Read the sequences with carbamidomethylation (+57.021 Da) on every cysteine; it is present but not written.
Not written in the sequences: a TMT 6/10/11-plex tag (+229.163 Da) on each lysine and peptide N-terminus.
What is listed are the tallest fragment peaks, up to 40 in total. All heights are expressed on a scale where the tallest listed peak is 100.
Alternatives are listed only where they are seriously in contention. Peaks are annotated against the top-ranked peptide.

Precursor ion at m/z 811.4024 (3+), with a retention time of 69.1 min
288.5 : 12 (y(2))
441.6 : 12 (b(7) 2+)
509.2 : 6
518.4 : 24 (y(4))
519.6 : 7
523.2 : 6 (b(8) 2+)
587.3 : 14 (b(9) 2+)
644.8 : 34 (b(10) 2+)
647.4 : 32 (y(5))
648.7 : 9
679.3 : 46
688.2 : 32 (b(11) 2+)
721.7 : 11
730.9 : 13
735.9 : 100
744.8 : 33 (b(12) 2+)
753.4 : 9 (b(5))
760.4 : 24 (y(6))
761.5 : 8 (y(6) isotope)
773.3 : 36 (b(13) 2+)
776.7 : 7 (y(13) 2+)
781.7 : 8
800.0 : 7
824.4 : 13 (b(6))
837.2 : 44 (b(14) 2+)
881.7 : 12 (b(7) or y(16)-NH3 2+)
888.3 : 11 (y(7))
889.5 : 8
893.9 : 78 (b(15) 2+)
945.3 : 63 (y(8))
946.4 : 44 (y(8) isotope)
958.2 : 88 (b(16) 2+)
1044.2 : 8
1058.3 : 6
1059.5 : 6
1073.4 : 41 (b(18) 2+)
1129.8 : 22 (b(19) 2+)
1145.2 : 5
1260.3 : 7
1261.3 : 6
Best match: HSAEVAGYQDSIGQLEN[Deamidated]DLR
Estimated confidence: probable, 90%
Mods: deamidation on N17
Elemental formula: C100[13C]4H163N28[15N]O38
Calculated mass: 2431.1818 Da
Precursor mass error: +1.5 ppm
Bonds covered: 14 of 19
Protein match: Alpha-internexin (INA, Q16352)
Position in protein: 347-366
Order taken from the database: H1-V5, N17-D18

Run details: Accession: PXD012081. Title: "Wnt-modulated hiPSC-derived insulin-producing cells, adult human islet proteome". Taxon: Homo sapiens. Experimental condition: run type: fraction series; material: hiPSC-derived pancreatic endocrine cells and adult pancreatic islets (mixed in TMT pool); extract: basic pH reversed-phase peptide fraction. The proteins had been digested by trypsin. MS2 spectra: CID, acquired on Orbitrap Fusion. Expect fragment mass errors of up to 0.5 m/z.